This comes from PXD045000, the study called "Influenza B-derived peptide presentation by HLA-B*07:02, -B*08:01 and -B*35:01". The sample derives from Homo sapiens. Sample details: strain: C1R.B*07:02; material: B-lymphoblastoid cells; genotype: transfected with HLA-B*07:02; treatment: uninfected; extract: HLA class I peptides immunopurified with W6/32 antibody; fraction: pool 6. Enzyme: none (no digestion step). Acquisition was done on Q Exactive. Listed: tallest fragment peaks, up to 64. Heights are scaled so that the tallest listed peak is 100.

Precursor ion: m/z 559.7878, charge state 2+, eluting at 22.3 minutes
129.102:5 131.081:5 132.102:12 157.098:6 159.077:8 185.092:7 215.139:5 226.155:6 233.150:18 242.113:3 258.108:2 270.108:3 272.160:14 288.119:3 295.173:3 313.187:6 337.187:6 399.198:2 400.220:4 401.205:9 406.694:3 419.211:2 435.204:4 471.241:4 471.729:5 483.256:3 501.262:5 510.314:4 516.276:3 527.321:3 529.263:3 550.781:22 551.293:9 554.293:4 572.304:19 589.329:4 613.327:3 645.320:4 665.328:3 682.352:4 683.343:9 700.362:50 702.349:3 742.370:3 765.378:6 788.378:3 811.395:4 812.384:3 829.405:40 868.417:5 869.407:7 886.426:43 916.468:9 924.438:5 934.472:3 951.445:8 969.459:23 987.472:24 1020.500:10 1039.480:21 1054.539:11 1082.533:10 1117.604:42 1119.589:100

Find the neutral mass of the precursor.
It is 1117.561 Da, since (m/z − 1.00728) × 2 gives that value.

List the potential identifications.
SPKSTAQEGTL, 99%

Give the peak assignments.
internal GT-CO 131.081 | y1+ 132.102 | a2+ 157.098 | internal GT 159.077 | b2+ 185.092 | y2-H2O+ 215.139 | internal PK 226.155 | y2+ 233.150 | internal QE 258.108 | internal EGT-H2O 270.108 | y3-H2O+ 272.160 | internal EGT 288.119 | b3-H2O+ 295.173 | b3+ 313.187 | b4+ 400.220 | y4-H2O+ 401.205 | b8-NH3++ 406.694 | y4+ 419.211 | b9-NH3++ 435.204 | b5-H2O+ 483.256 | b5+ 501.262 | y10++ 516.276 | y5-H2O+ 529.263 | p-H2O++ 550.781 | b6-H2O+ 554.293 | b6+ 572.304 | internal PKSTAQ 613.327 | b7-H2O+ 682.352 | b7+ 700.362 | y8-H2O+ 788.378 | b8-H2O+ 811.395 | b8-NH3+ 812.384 | b8+ 829.405 | b9-H2O+ 868.417 | b9-NH3+ 869.407 | b9+ 886.426 | y9-H2O+ 916.468 | b10-H2O+ 969.459 | b10+ 987.472

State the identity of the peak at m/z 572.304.
It is b6+ at m/z 572.304: the first 6 residues (SPKSTA), charge 1+.

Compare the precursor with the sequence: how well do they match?
The error is -0.4 ppm relative to the theoretical m/z of 559.7880.

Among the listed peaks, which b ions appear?
b2, b3, b4, b5, b6, b7, b8, b9 and b10.